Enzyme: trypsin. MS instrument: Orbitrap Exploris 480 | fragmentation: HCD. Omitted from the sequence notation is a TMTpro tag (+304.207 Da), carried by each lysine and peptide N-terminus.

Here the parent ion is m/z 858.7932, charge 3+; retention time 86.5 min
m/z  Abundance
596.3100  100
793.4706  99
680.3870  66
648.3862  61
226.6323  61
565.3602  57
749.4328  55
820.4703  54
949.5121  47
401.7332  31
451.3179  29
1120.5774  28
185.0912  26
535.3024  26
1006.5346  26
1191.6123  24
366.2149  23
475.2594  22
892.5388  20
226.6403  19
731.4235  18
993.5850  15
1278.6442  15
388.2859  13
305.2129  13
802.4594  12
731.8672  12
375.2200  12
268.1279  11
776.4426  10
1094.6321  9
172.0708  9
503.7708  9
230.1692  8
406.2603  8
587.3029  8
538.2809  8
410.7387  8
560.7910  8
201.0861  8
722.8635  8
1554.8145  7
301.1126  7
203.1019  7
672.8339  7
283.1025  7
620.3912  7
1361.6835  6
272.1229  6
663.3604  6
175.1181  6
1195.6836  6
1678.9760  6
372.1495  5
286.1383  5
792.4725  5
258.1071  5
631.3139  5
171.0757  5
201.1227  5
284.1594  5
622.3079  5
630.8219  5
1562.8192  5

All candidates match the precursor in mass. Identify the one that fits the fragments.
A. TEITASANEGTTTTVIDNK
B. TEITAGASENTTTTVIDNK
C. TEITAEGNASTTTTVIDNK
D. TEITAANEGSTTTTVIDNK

Answer: C
For the b and y ions, the match counts are 14 for A, 14 for B, 18 for C and 15 for D.

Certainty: 99%
Labelled peaks:
- int(GN), 172.07
- int(TT-H2O), 185.09
- int(AE), 201.09
- int(TV), 201.12
- int(TT), 203.10
- int(AEG), 258.11
- int(EGN-H2O), 283.10
- int(EGN), 301.11
- intact tag, 305.21
- int(AEGN), 372.15
- b1, 406.26
- y1, 451.32
- b2, 535.30
- y2, 565.36
- a3, 620.39
- b3, 648.39
- y3-NH3, 663.36
- y3, 680.39
- b4-H2O, 731.42
- b4, 749.43
- y4-NH3, 776.44
- a5, 792.47
- y4, 793.47
- b5-H2O, 802.46
- b5, 820.47
- y5, 892.54
- b6, 949.51
- y6, 993.59
- b7, 1006.53
- y7, 1094.63
- b8, 1120.58
- b9, 1191.61
- y8, 1195.68
- b10, 1278.64
- b11-H2O, 1361.68